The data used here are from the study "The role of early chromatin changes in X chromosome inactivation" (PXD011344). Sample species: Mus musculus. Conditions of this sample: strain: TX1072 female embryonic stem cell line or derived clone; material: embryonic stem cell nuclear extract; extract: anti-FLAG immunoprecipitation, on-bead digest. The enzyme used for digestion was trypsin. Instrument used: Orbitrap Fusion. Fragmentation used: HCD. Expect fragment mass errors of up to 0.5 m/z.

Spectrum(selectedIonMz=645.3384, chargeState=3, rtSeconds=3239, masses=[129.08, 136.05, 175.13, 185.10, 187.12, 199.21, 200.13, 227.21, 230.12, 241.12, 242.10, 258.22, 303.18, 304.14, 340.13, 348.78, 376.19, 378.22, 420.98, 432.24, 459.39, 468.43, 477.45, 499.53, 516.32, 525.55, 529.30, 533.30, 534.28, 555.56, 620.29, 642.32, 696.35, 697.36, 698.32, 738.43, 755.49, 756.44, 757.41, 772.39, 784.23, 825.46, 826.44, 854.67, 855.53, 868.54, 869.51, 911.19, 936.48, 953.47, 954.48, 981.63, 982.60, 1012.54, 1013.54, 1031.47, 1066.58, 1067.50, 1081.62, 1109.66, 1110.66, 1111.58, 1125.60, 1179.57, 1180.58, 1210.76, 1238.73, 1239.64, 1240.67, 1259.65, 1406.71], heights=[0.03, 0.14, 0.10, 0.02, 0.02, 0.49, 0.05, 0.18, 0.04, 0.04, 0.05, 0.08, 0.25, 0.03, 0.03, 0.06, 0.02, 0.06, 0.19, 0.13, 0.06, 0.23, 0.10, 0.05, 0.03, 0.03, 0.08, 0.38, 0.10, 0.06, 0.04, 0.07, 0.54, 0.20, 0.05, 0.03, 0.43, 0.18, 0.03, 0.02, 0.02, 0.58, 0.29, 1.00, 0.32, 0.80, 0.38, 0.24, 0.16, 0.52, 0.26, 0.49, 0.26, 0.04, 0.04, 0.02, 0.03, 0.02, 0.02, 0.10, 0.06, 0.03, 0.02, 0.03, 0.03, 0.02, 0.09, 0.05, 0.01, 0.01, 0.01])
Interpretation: LLAARDDLLQEYTEQR
Est. probability: 99%
Runners-up: -
Molecular formula: C83H136N24O29 | Theoretical neutral mass: 1932.9905 Da | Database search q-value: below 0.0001 | Protein: Supervillin (Svil, Q8K4L3) | Protein positions: 1323-1338 | Organism: Mus musculus | Order not fixed by the main ion series: A3-D7
Interpreted peaks:
- 136.05: Y immonium
- 175.13: y1
- 199.21: a2
- 227.21: b2
- 303.18: y2
- 348.78: y5(2+)
- 378.22: b7(2+)
- 432.24: y3
- 477.45: y7(2+)
- 516.32: y4-NH3
- 533.30: y4
- 534.28: y4 iso1
- 555.56: b10(2+)
- 696.35: y5
- 697.36: y5 iso1
- 738.43: b7-NH3
- 755.49: b7
- 756.44: b7 iso1
- 825.46: y6
- 826.44: y6 iso1
- 854.67: y14(2+)
- 868.54: b8
- 869.51: b8 iso1
- 911.19: y15(2+)
- 936.48: y7-NH3
- 953.47: y7
- 954.48: y7 iso1
- 981.63: b9
- 982.60: b9 iso1
- 1066.58: y8
- 1067.50: y8 iso1
- 1109.66: b10
- 1110.66: b10 iso1
- 1179.57: y9
- 1180.58: y9 iso1
- 1238.73: b11
- 1239.64: b11 iso1